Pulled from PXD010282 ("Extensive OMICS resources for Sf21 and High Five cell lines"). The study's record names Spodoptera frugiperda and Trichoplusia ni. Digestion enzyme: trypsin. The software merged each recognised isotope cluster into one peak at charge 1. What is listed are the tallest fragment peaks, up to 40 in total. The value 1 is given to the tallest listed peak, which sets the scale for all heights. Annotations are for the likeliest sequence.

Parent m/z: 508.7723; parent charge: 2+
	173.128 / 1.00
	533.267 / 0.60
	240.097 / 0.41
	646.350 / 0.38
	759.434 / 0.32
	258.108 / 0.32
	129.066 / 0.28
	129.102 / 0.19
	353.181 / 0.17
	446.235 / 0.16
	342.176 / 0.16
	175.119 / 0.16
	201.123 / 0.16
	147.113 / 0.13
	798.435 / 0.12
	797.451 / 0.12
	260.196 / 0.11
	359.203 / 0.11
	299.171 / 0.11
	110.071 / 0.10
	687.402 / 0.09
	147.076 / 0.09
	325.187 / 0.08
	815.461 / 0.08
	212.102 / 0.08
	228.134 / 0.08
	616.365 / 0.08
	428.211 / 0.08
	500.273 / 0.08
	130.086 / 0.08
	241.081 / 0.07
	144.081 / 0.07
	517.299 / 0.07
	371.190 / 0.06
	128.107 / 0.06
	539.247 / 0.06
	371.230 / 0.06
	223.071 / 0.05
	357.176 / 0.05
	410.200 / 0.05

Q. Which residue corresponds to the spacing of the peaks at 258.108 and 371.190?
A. Gap: 113.082 | Match: leucine or isoleucine (L/I) | Residue mass: 113.084

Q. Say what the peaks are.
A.
173.128 → int(LS-CO)
175.119 → y1
201.123 → int(LS)
240.097 → b2-H2O
241.081 → b2-NH3
258.108 → b2
342.176 → y3-NH3
353.181 → b3-H2O
359.203 → y3
371.190 → b3
446.235 → y4
533.267 → y5
646.350 → y6
759.434 → y7

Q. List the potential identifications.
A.
1. EQLLSSPSR (near certain)

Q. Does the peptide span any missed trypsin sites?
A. No, none.